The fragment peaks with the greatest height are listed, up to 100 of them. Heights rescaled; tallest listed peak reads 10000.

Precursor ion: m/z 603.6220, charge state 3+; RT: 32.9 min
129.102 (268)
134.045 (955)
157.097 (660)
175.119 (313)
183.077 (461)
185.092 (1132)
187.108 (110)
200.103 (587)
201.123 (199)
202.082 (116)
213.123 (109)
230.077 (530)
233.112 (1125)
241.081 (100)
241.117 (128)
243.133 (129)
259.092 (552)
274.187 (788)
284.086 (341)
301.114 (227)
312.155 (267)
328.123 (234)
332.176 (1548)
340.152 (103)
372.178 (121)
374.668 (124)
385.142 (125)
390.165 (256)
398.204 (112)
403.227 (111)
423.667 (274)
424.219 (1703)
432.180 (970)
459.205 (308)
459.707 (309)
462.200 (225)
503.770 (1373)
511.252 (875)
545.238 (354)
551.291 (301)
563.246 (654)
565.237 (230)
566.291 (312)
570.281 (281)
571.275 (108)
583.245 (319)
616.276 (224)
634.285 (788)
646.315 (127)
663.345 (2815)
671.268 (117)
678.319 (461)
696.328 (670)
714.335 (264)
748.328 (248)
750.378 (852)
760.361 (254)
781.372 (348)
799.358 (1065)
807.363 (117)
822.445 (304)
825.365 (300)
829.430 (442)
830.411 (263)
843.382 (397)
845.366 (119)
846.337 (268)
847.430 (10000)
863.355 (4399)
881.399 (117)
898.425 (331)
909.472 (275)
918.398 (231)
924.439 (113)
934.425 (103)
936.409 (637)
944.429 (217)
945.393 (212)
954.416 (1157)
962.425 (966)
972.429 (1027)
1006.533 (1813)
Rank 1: KM(ox)DATANDVPSPYEVR
Reliability: 99%
Mass error: +1.7 ppm
Explained intensity: 64%
Backbone bonds with an ion: 12 of 15
Protein: Protein disulfide-isomerase A3 (PDIA3, P30101)
Protein positions: 433-448
Ion assignments: internal PS-CO at 157.097; y(1) at 175.119; internal PS at 185.092; internal ND-CO at 202.082; internal ND at 230.077; y(2) at 274.187; internal AND at 301.114; internal DVP at 312.155; y(5)²⁺ at 332.176; b(7)²⁺ at 374.668; internal PYE at 390.165; b(4)-CH4SO at 398.204; y(3) at 403.227; b(8)-NH3²⁺ at 423.667; y(7)²⁺ at 424.219; b(8)²⁺ at 432.180; b(4) at 462.200; b(5)-H2O at 545.238; b(5) at 563.246; y(4) at 566.291; b(6)-H2O at 616.276; b(6) at 634.285; y(5)-NH3 at 646.315; y(5) at 663.345; b(7) at 748.328; y(6) at 750.378; b(8)-CH4SO at 799.358; y(7)-NH3 at 830.411; b(8)-NH3 at 846.337; y(7) at 847.430; b(8) at 863.355; b(9)-CH4SO at 898.425; a(9) at 934.425; b(9)-NH3 at 945.393; b(9) at 962.425

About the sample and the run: The sample analysed here came from Homo sapiens. Precursor fragmentation: HCD.